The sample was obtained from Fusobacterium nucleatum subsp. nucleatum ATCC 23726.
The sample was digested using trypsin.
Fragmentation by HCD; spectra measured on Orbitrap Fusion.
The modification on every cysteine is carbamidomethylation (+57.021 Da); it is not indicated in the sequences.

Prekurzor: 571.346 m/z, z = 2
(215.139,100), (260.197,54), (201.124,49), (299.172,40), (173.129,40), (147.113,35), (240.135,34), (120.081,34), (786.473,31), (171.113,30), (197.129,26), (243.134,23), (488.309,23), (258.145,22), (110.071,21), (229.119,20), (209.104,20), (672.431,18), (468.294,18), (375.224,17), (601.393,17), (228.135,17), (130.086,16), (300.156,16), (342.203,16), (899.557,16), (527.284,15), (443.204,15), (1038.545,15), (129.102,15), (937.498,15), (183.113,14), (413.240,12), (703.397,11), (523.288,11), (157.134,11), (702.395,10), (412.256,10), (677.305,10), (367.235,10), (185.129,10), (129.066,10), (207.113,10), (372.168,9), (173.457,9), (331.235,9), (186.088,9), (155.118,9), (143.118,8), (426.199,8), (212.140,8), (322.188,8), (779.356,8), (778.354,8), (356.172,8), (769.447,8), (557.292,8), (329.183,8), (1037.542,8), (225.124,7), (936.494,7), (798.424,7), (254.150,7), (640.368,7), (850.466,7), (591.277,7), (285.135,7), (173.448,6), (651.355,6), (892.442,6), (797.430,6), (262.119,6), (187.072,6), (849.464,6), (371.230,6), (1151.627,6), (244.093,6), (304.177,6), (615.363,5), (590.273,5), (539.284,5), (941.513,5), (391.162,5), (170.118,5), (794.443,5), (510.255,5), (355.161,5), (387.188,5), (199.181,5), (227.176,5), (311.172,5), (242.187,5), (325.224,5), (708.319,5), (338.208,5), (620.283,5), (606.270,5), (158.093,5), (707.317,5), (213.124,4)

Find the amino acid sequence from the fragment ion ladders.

Charge 2+ and m/z 571.346 put the neutral mass of the precursor at 1140.677 Da.

From a start of water plus a proton (19.018), the y ions read from the C-terminal end:
y1 147.113: +128.095 = K
y2 260.197: +113.084 = L/I
y3 375.224: +115.027 = D
y4 488.309: +113.085 = L/I
y5 601.393: +113.084 = L/I
y6 672.431: +71.038 = A
y7 786.473: +114.042 = N
y8 899.557: +113.084 = L/I
Last y -> MH+ (whole peptide): 242.13 = possibly E + L/I, or K + N

Combined: [242.13 Da]LNALLDLK. These steps give only the mass of each gap. L is written for L/I.

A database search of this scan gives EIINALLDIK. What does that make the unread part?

242.13: EI, 242.127 by calculation
Its calculated mass is 1140.675 Da, and the precursor gives 1140.677.

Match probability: 99%
Explained peaks:
129.102	y1-H2O
130.086	y1-NH3
147.113	y1
215.139	a2
225.124	b2-H2O
242.187	y2-H2O
243.134	b2
260.197	y2
299.172	int(INA)
338.208	b3-H2O
342.203	int(LLD)
375.224	y3
412.256	int(IINA)
413.240	int(ALLD)
488.309	y4
523.288	b5-H2O
601.393	y5
672.431	y6
769.447	y7-NH3
786.473	y7
899.557	y8